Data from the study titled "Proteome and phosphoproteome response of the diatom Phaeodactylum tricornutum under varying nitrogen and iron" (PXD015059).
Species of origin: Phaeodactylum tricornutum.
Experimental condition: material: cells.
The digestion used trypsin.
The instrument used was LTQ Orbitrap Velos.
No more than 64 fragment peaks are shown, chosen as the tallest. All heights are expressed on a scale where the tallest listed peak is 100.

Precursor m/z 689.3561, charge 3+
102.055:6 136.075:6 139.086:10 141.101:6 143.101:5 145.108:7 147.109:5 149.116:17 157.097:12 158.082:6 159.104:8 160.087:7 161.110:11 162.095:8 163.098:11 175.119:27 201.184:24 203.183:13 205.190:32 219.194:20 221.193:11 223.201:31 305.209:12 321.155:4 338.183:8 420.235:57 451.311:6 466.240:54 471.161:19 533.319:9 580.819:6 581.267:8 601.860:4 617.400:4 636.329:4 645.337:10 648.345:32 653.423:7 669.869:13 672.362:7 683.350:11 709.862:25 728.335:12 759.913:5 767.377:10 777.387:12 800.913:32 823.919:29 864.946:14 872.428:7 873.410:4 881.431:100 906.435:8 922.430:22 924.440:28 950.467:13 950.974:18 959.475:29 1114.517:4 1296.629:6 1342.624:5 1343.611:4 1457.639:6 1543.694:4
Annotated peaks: y_1 175.119, y_2 338.183, y_3 466.240, y_4 581.267, y_5 728.335, y_6++ 580.819, y_7++ 645.337, y_8++ 709.862, y_9++ 767.377, y_10++ 823.919, b_1 420.235, b_2 533.319, b_3 648.345, b_4 777.387, b_5 906.435, b_6++ 669.869, b_8++ 800.913, b_9++ 864.946, y_2-NH3 321.155, y_7-H2O++ 636.329, precursor-H2O+++ 683.350, immonium E 102.055, immonium Y 136.075, whole tag 305.209
Call: [+304.2054]-DIDQ[+0.9840]EK[+304.2054]FDQYR [0.99]
Mods: an iTRAQ 8-plex tag on the N-terminus, deamidation on Q4 and an iTRAQ 8-plex tag on K6; Elemental formula: C77[13C]14H140N22[15N]2O30; Precursor mass error: -5.5 ppm; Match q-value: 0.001; Protein's organism: Phaeodactylum tricornutum